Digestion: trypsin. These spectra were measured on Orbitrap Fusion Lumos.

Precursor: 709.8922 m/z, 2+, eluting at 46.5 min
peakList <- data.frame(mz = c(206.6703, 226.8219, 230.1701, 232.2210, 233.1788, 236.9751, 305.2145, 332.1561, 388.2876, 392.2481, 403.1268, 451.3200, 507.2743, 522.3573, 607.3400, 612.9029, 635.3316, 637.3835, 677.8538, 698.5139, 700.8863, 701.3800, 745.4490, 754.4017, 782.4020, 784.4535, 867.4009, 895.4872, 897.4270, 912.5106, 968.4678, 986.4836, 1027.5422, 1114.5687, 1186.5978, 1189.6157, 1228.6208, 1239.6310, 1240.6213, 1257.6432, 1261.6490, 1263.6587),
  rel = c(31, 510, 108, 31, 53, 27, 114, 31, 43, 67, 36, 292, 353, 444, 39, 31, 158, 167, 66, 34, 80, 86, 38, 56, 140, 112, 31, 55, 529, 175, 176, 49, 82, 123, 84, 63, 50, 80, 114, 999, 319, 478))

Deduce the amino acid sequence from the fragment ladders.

The neutral mass of the precursor (m/z 709.8922, 2+) is 1417.770 Da.

The y ladder begins at 19.018 (water plus a proton) and is read from the C-terminus:
y1 451.3200: +432.3022 = K(+304.21)
y2 522.3573: +71.0373 = A
y3 637.3835: +115.0262 = D
y4 784.4535: +147.0700 = F
y5 912.5106: +128.0571 = Q
y6 1027.5422: +115.0316 = D
From: last y ion; to: whole peptide (MH+); difference: 391.23 = S with the terminal +304.21

b series | from N-terminus | start H+ (1.007):
b1 392.2481: +391.2408 = S with the terminal +304.21
b2 507.2743: +115.0262 = D
b3 635.3316: +128.0573 = Q
b4 782.4020: +147.0704 = F
b5 897.4270: +115.0250 = D
b6 968.4678: +71.0408 = A
From the last b ion to the whole peptide (MH+ - H2O): 432.30 = K(+304.21)

For the matched peptide, [TMTpro]-SDQFDAK[TMTpro], the calculated mass is 1417.770 Da.

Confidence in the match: confident
Fragment annotation: [(451.3200, "y1"), (522.3573, "y2"), (637.3835, "y3"), (784.4535, "y4"), (912.5106, "y5"), (1027.5422, "y6"), (392.2481, "b1"), (507.2743, "b2"), (635.3316, "b3"), (782.4020, "b4"), (897.4270, "b5"), (968.4678, "b6"), (895.4872, "y5-NH3"), (607.3400, "a3"), (754.4017, "a4"), (700.8863, "prec-H2O^2"), (701.3800, "prec-NH3^2"), (305.2145, "cleaved tag")]